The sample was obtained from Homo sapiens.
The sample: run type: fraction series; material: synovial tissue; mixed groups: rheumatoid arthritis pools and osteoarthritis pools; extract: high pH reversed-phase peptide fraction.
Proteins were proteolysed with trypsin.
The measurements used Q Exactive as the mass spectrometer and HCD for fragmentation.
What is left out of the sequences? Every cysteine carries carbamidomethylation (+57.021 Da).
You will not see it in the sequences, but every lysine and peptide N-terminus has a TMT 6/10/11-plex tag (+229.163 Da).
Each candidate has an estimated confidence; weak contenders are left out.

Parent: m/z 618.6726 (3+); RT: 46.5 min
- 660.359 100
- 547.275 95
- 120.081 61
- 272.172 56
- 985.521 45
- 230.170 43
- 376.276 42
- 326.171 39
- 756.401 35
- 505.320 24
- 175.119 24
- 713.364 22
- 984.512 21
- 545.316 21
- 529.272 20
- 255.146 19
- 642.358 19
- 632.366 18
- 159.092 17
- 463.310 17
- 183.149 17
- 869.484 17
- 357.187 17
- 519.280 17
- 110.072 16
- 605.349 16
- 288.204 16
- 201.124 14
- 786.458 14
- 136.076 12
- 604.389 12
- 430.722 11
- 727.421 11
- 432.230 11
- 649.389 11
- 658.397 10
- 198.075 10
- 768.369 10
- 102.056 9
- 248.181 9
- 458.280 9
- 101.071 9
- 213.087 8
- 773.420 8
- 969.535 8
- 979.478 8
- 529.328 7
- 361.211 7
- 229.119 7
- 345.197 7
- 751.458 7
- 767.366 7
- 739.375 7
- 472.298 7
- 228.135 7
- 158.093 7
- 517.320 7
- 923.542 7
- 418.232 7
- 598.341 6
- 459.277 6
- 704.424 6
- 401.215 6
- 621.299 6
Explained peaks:
immonium Q: 101.071
immonium E: 102.056
y1-NH3: 158.093
y1: 175.119
LD-CO internal: 201.124
IN internal: 228.135
LD internal: 229.119
tag ion: 230.170
y2-NH3: 255.146
y2: 272.172
PLD internal: 326.171
b1: 361.211
y3: 401.215
b2: 418.232
a3: 519.280
y4: 529.272
b3: 547.275
a4: 632.366
y5: 642.358
b4: 660.359
y6-NH3: 739.375
y6: 756.401
y7: 869.484
y8: 984.512
b7: 985.521
Suggested sequence: MGELPLDINIQEPR
Confidence: almost certain, 99%
Calculated mass: 1852.9920 Da
Precursor error: +2.2 ppm
Intensity explained: 56%
Bond coverage: 12 of 13
Protein's organism: Homo sapiens